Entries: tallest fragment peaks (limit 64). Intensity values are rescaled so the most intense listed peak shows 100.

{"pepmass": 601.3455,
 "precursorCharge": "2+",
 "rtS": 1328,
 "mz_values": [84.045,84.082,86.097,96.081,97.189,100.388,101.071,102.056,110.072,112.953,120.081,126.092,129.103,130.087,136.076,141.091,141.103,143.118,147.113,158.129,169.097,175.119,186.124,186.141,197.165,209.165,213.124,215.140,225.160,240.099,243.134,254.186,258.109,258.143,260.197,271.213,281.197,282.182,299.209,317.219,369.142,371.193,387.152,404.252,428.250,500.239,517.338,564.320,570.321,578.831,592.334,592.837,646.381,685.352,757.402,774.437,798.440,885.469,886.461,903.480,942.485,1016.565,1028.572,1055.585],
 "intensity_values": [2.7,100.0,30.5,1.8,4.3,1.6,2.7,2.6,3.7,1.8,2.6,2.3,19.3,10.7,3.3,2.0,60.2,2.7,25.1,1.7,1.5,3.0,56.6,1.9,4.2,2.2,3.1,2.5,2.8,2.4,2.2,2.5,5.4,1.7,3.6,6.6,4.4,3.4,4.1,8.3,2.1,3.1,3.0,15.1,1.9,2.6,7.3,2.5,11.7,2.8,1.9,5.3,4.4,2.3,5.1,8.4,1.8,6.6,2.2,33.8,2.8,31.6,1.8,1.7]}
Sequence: (+57.02)-KLEQEISGLK [moderate]; alternatively K(+57.02)LEQEISGLK [very weak]
Fragment matches under the best match: imm E-H2O = 84.045; imm K-NH3 = 84.082; imm L/I = 86.097; imm Q = 101.071; imm E = 102.056; y1-H2O = 129.103; y1-NH3 = 130.087; y1 = 147.113; a1 = 158.129; b1 = 186.124; int(LE-CO) = 215.140; int(EQ-H2O) = 240.099; int(LE) = 243.134; int(EQ) = 258.109; int(ISG) = 258.143; y2 = 260.197; a2 = 271.213; b2-H2O = 281.197; b2-NH3 = 282.182; b2 = 299.209; y3 = 317.219; int(EQE-H2O) = 369.142; int(LEQ) = 371.193; int(EQE) = 387.152; y4 = 404.252; b3 = 428.250; int(LEQE) = 500.239; y5 = 517.338; parent-H2O++ = 592.334; parent-NH3++ = 592.837; y6 = 646.381; b5 = 685.352; y7 = 774.437; b6 = 798.440; b7 = 885.469; y8-NH3 = 886.461; y8 = 903.480; b8 = 942.485; y9 = 1016.565; b9 = 1055.585

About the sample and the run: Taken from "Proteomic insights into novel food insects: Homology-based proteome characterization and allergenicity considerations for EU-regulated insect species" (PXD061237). The proteins had been digested by trypsin. The peptides were measured on Q Exactive HF.